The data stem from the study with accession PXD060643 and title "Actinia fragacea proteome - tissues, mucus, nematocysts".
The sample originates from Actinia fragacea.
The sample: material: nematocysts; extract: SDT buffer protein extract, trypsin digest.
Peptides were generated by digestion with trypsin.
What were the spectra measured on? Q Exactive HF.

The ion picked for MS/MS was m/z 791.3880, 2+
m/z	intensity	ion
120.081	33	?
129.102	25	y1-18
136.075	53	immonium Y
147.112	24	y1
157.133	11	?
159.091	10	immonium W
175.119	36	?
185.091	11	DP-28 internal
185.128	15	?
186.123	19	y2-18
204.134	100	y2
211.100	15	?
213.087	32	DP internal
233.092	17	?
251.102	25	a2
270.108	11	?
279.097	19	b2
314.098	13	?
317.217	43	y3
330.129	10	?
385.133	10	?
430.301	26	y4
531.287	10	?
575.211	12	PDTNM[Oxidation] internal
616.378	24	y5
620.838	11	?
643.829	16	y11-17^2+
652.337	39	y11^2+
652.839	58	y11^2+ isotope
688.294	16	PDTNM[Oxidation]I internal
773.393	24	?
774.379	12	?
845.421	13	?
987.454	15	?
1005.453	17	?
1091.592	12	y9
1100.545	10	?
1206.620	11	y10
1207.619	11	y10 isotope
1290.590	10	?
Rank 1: YDPDTNM[Oxidation]IWLIGK (0.99)
Modified residues: oxidation on M7; Chemical formula: C72H108N16O22S; Calculated monoisotopic mass: 1580.7545 Da; Explained intensity: 67%; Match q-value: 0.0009; Precursor neutral mass: 1580.761 Da; Residues whose order the peaks leave open: Y1-D2, T5-I8